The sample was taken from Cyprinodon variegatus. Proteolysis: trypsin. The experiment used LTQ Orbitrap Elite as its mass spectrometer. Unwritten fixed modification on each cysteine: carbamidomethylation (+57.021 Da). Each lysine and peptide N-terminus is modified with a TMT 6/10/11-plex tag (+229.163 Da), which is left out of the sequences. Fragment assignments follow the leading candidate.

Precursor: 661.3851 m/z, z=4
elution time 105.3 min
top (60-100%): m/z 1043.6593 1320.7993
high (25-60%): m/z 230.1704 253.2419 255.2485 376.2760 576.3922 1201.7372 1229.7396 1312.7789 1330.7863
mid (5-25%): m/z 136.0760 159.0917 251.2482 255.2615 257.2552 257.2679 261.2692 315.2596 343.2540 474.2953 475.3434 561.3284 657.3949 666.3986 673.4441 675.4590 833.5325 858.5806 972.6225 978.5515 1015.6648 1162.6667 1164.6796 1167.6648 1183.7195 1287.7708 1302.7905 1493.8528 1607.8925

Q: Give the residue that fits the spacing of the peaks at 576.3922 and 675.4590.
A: Difference 99.0668, in line with valine (V) (residue mass 99.0684).

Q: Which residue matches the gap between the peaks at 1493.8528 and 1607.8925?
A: The separation is 114.0397, consistent with asparagine (N) at residue mass 114.0429.

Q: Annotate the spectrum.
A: y1 +K at 376.2760, y2 +V at 475.3434, y3 +T at 576.3922, y4 +V at 675.4590, y6 +SA at 833.5325, b4 at 858.5806, b6 +GG at 972.6225, b7 +A at 1043.6593, b8 +W at 1229.7396, b9 +T at 1330.7863, b10 +Y at 1493.8528, b11 +N at 1607.8925, b9-18 at 1312.7789, a7 at 1015.6648, a8 at 1201.7372, a9 at 1302.7905, Y immonium at 136.0760, W immonium at 159.0917, cleaved tag at 230.1704

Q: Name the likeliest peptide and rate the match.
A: KTVAGGAWTYNTTSAVTVK (prob. 99%)

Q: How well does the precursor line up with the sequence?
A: Calc. m/z 661.3835, error +2.5 ppm.